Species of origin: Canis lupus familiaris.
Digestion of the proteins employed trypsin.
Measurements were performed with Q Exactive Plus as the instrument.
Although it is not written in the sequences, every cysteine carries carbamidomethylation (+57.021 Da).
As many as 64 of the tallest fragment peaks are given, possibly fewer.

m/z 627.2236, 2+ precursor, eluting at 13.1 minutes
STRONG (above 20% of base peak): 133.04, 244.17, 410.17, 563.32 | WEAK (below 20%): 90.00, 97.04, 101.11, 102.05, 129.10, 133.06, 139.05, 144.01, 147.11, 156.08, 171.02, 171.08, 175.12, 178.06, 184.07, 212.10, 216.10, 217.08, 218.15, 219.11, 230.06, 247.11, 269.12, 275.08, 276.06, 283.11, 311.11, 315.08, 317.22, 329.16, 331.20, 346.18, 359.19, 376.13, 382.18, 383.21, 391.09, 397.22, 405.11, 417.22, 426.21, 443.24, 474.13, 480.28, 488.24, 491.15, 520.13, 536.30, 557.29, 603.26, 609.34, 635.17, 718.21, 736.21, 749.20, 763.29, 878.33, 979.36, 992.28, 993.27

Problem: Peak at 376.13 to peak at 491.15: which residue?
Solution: Gap 115.02: aspartate (D), residue mass 115.03.

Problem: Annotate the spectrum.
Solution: y1 at 147.11 | y2 at 244.17 | y3 at 359.19 | y4 at 488.24 | y5 at 603.26 | y6 at 763.29 | y8 at 979.36 | b2 at 275.08 | b3 at 376.13 | b4 at 491.15 | y1-H2O at 129.10 | b4-NH3 at 474.13 | b8-H2O at 992.28 | a1 at 133.04 | internal NT at 216.10 | internal TD at 217.08 | internal DC at 276.06 | internal DCD at 391.09 | internal CDE at 405.11 | internal DCDE at 520.13 | K immonium at 101.11 | E immonium at 102.05

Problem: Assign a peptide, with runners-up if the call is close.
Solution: CNTDCDEDPK (confident, 99%)

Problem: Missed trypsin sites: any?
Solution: No site was missed.

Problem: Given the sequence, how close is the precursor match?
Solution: Error in ppm: -0.8 (calculated m/z 627.2241).

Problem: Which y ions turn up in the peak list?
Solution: y1, y2, y3, y4, y5, y6 and y8.